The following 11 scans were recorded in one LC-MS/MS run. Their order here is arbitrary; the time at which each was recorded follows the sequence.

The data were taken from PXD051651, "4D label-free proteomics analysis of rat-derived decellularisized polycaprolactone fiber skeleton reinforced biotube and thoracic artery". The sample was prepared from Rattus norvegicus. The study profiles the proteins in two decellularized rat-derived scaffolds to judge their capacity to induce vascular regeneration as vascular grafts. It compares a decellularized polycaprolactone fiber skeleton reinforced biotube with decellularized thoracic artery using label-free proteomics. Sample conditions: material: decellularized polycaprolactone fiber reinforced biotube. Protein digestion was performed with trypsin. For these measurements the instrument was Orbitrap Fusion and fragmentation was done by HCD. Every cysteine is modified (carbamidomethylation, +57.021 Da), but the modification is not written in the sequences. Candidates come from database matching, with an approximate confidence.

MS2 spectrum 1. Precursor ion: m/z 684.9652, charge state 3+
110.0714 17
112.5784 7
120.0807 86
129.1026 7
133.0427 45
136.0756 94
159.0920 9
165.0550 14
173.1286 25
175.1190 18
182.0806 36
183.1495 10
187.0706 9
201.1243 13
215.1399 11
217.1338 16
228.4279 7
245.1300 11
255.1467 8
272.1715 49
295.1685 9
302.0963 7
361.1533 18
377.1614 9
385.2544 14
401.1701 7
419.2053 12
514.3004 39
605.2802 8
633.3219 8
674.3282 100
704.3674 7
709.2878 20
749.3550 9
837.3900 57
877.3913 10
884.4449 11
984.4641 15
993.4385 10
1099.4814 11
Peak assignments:
175.1190  y1 +R
272.1715  y2 +P
385.2544  y3 +I
514.3004  y4 +E
674.3282  y5 +C
837.3900  y6 +Y
419.2053  y6++
984.4641  y7 +F
1099.4814  y8 +D
201.1243  b2 +SL
361.1533  b3 +C
605.2802  b5 +PF
255.1467  y2-NH3
173.1286  a2
187.0706  internal GE
217.1338  internal PF-CO
245.1300  internal PF
302.0963  internal GED
709.2878  internal PFYGED
120.0807  F immonium
133.0427  C(cam) immonium
136.0756  Y immonium
Interpretation: SLCPFYGEDFYCEIPR (99%)
Recorded at 80.6 min

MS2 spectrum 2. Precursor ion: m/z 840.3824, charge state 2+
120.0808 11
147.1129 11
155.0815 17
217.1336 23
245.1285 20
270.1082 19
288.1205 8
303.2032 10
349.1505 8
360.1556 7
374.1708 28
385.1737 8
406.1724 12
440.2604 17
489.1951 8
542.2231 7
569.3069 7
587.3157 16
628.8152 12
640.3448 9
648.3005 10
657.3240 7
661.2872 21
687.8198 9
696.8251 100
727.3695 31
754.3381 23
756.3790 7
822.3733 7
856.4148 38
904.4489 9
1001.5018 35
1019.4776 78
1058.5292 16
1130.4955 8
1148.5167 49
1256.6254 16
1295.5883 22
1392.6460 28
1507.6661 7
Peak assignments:
147.1129  y1 +K
303.2032  y3 +GV
440.2604  y4 +H
569.3069  y5 +E
640.3448  y6 +A
727.3695  y7 +S
856.4148  y8 +E
1019.4776  y9 +Y
1148.5167  y10 +E
1295.5883  y11 +F
648.3005  y11++
1392.6460  y12 +P
696.8251  y12++
1507.6661  y13 +D
754.3381  y13++
288.1205  b3 +ATD
385.1737  b4 +P
661.2872  b6 +FE
1130.4955  y10-H2O
687.8198  y12-H2O++
155.0815  b2-H2O
270.1082  b3-H2O
217.1336  internal PF-CO
245.1285  internal PF
360.1556  internal DPF
374.1708  internal PFE
489.1951  internal DPFE
120.0808  F immonium
Interpretation: ATDPFEYESAEHGVK (99%)
Recorded at 30.7 min

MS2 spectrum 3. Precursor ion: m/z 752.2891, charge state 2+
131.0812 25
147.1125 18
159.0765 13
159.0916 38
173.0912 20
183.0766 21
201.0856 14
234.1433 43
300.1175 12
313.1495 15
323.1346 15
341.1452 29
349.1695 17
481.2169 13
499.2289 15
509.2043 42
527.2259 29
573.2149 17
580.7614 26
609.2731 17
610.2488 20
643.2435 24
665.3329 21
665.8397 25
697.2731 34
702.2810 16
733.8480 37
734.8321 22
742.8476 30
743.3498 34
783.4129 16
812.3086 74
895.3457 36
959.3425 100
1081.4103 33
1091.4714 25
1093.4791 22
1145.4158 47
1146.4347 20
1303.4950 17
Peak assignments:
147.1125  y1 +K
234.1433  y2 +S
349.1695  y3 +D
509.2043  y4 +C
610.2488  y5 +T
697.2731  y6 +S
812.3086  y7 +D
959.3425  y8 +M(+15.99)
1145.4158  y9 +W
573.2149  y9++
1303.4950  y11 +GT
201.0856  b2 +EA
895.3457  y8-CH4SO
643.2435  y11-H2O++
183.0766  b2-H2O
341.1452  b4-H2O
527.2259  b5-H2O
173.0912  a2
131.0812  internal GT-CO
159.0765  internal GT
159.0916  W immonium
Interpretation: EAGTWM(+15.99)DSTCDSK (99%)
Recorded at 10.5 min

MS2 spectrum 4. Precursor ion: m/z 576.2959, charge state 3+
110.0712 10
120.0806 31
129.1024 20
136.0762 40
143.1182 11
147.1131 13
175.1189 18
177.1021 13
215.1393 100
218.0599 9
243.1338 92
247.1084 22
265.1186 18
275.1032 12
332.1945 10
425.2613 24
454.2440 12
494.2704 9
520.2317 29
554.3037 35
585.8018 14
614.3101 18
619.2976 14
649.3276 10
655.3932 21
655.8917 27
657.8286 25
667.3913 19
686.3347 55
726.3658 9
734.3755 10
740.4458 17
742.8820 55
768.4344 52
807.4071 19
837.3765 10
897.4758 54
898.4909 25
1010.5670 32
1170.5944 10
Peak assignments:
175.1189  y1 +R
425.2613  y3 +HL
554.3037  y4 +E
667.3913  y5 +L
768.4344  y6 +T
897.4758  y7 +E
1010.5670  y8 +L
1170.5944  y9 +C
585.8018  y9++
614.3101  y10++ +G
657.8286  y11++ +S
686.3347  y12++ +G
742.8820  y13++ +L
807.4071  y14++ +E
243.1338  b2 +LE
734.3755  y13-NH3++
215.1393  a2
218.0599  internal GC
110.0712  H immonium
Interpretation: LELGSGCLETLEHLR (99%)
Recorded at 72.0 min

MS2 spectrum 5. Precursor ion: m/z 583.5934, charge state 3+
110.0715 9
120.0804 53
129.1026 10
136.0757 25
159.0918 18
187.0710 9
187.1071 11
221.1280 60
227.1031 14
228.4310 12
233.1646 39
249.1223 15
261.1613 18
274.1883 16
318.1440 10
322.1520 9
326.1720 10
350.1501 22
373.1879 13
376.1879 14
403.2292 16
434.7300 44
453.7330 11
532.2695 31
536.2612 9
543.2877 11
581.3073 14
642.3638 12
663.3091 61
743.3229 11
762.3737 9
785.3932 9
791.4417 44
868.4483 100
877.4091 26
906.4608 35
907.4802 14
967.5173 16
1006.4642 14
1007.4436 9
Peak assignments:
274.1883  y2 +VR
403.2292  y3 +E
532.2695  y4 +E
663.3091  y5 +M
762.3737  y6 +V
877.4091  y7 +D
1006.4642  y8 +E
187.0710  b2 +AD
743.3229  b7
373.1879  y6-NH3++
Interpretation: ADAEENLEDVMEEVR (99%)
Recorded at 74.3 min

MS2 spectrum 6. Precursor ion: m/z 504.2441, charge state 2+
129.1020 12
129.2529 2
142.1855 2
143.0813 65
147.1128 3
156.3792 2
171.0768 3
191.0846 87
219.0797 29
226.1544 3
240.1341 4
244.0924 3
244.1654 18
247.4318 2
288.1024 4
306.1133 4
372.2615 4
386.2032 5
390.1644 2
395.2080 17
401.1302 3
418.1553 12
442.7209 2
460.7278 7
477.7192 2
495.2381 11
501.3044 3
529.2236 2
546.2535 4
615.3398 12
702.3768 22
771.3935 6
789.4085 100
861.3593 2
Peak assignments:
147.1128  y1 +K
244.1654  y2 +P
372.2615  y3 +K
501.3044  y4 +E
615.3398  y5 +N
702.3768  y6 +S
789.4085  y7 +S
395.2080  y7++
460.7278  y8++ +M
219.0797  b2 +SM
306.1133  b3 +S
129.1020  y1-H2O
226.1544  y2-H2O
771.3935  y7-H2O
386.2032  y7-H2O++
288.1024  b3-H2O
191.0846  a2
495.2381  precursor-H2O++
244.0924  internal NE
418.1553  internal SSNE
Interpretation: SMSSNEKPK (99%)
Recorded at 2.5 min

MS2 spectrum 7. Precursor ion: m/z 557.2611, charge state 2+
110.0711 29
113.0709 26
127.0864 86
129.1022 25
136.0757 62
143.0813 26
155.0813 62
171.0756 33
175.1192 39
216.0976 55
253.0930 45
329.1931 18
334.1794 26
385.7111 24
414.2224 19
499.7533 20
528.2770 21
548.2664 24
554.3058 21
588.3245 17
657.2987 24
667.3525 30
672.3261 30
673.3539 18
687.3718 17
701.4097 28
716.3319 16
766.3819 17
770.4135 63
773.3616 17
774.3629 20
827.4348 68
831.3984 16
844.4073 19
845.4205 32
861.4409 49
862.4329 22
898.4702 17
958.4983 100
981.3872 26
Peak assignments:
175.1192  y1 +R
588.3245  y4 +LYH
701.4097  y5 +L
861.4409  y6 +C
499.7533  y7++ +H
253.0930  b2 +DH
844.4073  y6-NH3
548.2664  precursor-H2O++
110.0711  H immonium
136.0757  Y immonium
Interpretation: DHCLLYHR (90%)
Recorded at 10.2 min

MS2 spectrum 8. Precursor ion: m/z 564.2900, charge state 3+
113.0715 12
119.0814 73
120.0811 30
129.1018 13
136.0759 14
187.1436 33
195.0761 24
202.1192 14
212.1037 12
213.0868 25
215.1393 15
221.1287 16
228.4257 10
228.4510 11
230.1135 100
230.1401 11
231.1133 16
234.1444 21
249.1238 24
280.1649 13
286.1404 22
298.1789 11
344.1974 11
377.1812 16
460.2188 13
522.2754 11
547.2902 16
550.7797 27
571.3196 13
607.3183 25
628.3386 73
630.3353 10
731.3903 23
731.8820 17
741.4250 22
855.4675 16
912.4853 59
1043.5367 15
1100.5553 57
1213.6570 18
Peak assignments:
234.1444  y2 +SK
571.3196  y5 +SHL
628.3386  y6 +G
741.4250  y7 +L
855.4675  y8 +N
912.4853  y9 +G
1043.5367  y10 +M
522.2754  y10++
1100.5553  y11 +G
550.7797  y11++
1213.6570  y12 +I
607.3183  y12++
731.3903  y14++ +FT
230.1135  b2 +TQ
377.1812  b3 +F
129.1018  y1-H2O
212.1037  b2-H2O
213.0868  b2-NH3
460.2188  b4-H2O
630.3353  b6-H2O
202.1192  a2
187.1436  internal TI-CO
215.1393  internal TI
221.1287  internal FT-CO
231.1133  internal FT-H2O
249.1238  internal FT
120.0811  F immonium
Interpretation: TQFTIGMGNLGSHLSK (99%)
Recorded at 57.1 min

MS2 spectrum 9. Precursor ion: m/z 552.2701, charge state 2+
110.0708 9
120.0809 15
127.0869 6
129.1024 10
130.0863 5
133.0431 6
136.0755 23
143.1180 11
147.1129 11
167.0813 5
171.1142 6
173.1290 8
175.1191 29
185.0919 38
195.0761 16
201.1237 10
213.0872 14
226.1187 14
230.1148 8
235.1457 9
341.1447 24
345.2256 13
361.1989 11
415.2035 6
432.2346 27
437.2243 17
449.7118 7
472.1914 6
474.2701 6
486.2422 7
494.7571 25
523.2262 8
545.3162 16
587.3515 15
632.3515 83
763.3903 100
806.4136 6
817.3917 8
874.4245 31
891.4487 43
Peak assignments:
175.1191  y1 +R
361.1989  y2 +W
432.2346  y3 +A
545.3162  y4 +I
632.3515  y5 +S
763.3903  y6 +M
891.4487  y7 +Q
494.7571  y8++ +P
213.0872  b2 +DP
341.1447  b3 +Q
472.1914  b4 +M
415.2035  y3-NH3
874.4245  y7-NH3
437.2243  y7-H2O++
486.2422  y8-NH3++
195.0761  b2-H2O
185.0919  a2
173.1290  internal SI-CO
201.1237  internal SI
226.1187  internal PQ
Interpretation: DPQMSIAWR (99%)
Recorded at 50.7 min

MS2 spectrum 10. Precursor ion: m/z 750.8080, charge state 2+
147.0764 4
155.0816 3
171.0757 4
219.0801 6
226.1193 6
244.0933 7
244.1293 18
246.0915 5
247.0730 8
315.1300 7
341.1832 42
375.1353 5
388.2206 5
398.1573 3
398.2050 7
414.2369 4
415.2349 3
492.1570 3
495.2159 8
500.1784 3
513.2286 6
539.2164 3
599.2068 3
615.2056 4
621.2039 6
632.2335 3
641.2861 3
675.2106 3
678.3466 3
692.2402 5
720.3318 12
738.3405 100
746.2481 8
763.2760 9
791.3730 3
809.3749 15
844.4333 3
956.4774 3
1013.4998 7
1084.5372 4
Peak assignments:
147.0764  y1 +Q
244.1293  y2 +P
341.1832  y3 +P
398.2050  y4 +G
513.2286  y5 +D
641.2861  y6 +Q
738.3405  y7 +P
809.3749  y8 +A
247.0730  b2 +DM
492.1570  b4 +MN
621.2039  b5 +E
692.2402  b6 +A
763.2760  b7 +A
226.1193  y2-H2O
495.2159  y5-H2O
720.3318  y7-H2O
791.3730  y8-H2O
675.2106  b6-NH3
746.2481  b7-NH3
219.0801  a2
155.0816  internal GP
244.0933  internal NE
246.0915  internal MN
315.1300  internal NEA
375.1353  internal MNE
Interpretation: DMMNEAAPQDGPPQ (99%)
Recorded at 33.9 min

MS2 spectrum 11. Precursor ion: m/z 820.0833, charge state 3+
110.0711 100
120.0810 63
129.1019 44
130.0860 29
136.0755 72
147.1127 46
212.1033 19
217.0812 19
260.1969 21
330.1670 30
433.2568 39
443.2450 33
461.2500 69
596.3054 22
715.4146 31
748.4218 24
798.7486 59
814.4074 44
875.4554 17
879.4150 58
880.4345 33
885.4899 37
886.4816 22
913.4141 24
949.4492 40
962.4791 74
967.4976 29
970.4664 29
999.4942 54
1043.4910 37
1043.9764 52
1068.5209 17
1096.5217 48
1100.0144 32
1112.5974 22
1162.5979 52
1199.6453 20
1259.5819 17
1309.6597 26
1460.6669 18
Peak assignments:
147.1127  y1 +K
260.1969  y2 +L
748.4218  y6
885.4899  y7 +H
443.2450  y7++
1112.5974  y9 +NL
1199.6453  y10 +S
999.4942  y16++
461.2500  b4
949.4492  b8
1096.5217  b9 +F
1259.5819  b10 +Y
1460.6669  b12 +SN
913.4141  b15++ +LHD
1043.4910  b17++ +IM(+15.99)
1100.0144  b18++ +L
129.1019  y1-H2O
130.0860  y1-NH3
967.4976  y16-CH4SO++
433.2568  a4
1068.5209  a9
798.7486  precursor-CH4SO+++
814.4074  precursor-NH3+++
212.1033  internal PN
110.0711  H immonium
120.0810  F immonium
136.0755  Y immonium
Interpretation: (-17.03)-QIVHPNYNFYSNLHDIM(+15.99)LLK (90%)
Recorded at 83.0 min